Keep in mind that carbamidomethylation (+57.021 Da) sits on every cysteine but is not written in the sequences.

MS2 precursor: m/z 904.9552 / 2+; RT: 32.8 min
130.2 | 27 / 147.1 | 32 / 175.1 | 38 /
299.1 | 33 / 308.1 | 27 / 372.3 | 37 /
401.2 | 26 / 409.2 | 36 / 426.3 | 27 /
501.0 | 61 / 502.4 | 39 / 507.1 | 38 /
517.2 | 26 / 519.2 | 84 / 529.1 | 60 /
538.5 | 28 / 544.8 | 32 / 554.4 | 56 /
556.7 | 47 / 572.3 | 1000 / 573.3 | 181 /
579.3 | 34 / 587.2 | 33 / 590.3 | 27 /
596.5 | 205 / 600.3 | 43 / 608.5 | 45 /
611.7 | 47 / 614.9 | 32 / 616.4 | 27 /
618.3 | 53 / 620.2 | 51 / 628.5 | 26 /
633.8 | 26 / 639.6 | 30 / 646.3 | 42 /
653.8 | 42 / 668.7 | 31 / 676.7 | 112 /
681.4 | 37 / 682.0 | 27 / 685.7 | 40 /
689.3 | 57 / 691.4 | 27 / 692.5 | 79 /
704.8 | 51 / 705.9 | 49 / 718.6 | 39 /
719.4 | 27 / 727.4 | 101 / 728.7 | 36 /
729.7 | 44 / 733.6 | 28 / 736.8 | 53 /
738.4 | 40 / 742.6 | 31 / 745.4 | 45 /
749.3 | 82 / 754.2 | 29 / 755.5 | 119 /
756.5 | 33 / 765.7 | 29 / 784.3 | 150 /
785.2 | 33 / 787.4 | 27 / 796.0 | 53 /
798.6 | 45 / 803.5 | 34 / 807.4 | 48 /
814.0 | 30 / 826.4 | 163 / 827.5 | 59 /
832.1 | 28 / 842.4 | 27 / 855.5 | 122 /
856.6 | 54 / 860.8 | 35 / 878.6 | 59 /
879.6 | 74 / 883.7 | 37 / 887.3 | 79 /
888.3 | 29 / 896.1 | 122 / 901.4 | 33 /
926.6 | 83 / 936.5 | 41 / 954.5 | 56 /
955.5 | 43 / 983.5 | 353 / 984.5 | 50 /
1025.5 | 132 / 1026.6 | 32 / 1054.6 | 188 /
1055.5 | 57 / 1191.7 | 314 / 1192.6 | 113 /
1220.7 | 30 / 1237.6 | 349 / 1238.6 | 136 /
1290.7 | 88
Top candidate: FATQAVHAGAAPDPATGAR, probability 99%
Modified residues: none
Residues the ladder does not order: F1-A5, P12-D13, P14-A18
Peaks accounted for:
mz,ion
175.1,y1
519.2,b5
572.3,y6
573.3,y6 M+1
590.3,a6
596.5,y13++
600.3,b6-H2O
618.3,b6
727.4,a7
738.4,b7-NH3
755.5,b7
756.5,b7 M+1
784.3,y8
785.2,y8 M+1
826.4,b8
827.5,b8 M+1
855.5,y9
856.6,y9 M+1
896.1,precursor-H2O++
926.6,y10
936.5,b10-H2O
954.5,b10
955.5,b10 M+1
983.5,y11
984.5,y11 M+1
1025.5,b11
1026.6,b11 M+1
1054.6,y12
1055.5,y12 M+1
1191.7,y13
1192.6,y13 M+1
1237.6,b13
1238.6,b13 M+1
1290.7,y14

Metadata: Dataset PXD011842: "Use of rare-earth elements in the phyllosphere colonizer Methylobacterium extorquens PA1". The sample was taken from Methylorubrum extorquens PA1. The study examines how rare-earth elements such as La3+ regulate methanol dehydrogenases and other proteins in the phyllosphere bacterium Methylobacterium extorquens PA1. Proteomes of bacteria recovered from Arabidopsis thaliana leaves (in planta) were compared with those of bacteria grown on plates, and La3+-regulated proteins were identified in defined media. The sample: strain: PA1; material: bacterial cells. Protease for the digest: trypsin. Acquired on Orbitrap Fusion with HCD. Fragment masses are of low resolution, good to about 0.5 m/z.